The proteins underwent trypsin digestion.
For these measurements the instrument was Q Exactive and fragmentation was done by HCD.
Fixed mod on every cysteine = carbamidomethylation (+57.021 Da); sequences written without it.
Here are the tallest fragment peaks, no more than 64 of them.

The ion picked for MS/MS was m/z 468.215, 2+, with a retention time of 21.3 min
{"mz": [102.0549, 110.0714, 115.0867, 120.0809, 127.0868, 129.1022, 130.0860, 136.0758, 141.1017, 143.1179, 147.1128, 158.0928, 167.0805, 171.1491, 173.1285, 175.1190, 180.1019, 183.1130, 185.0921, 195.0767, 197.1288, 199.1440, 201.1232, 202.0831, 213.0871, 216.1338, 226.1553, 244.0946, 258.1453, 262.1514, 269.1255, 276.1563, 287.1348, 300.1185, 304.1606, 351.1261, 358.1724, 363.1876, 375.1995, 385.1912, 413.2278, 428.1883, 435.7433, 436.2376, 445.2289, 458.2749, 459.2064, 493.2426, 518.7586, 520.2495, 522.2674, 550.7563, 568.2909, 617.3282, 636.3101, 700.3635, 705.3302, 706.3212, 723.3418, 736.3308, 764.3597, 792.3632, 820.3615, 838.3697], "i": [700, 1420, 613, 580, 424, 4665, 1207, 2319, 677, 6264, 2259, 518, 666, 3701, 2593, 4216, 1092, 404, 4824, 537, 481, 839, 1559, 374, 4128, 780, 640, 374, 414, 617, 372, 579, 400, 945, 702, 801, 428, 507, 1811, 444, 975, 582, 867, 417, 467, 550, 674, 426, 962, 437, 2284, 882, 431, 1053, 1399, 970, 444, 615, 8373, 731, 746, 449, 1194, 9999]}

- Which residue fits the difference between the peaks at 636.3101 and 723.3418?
  The residue matching the gap of 87.0317 is serine (S), residue mass 87.0320.

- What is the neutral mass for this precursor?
  By the relation M = (m/z − 1.00728) × 2, M is 934.415 Da.

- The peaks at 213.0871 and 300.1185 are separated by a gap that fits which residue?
  For a gap of 87.0314, the match is serine (S), with residue mass 87.0320.

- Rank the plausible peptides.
  PDSNFAER (99%)

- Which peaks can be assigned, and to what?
  imm. E = 102.0549; imm. F = 120.0809; y1-NH3 = 158.0928; y1 = 175.1190; a2 = 185.0921; b2-H2O = 195.0767; internal SN = 202.0831; b2 = 213.0871; y2-NH3 = 287.1348; b3 = 300.1185; y2 = 304.1606; y3-NH3 = 358.1724; y3 = 375.1995; precursor-H2O²⁺ = 459.2064; y4 = 522.2674; y5 = 636.3101; y6-H2O = 705.3302; y6-NH3 = 706.3212; y6 = 723.3418; y7-H2O = 820.3615; y7 = 838.3697

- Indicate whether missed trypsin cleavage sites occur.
  No site was missed.

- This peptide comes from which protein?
  2-hydroxyacyl-CoA lyase 1 (HACL1, Q9UJ83, Homo sapiens), residues 2 to 9.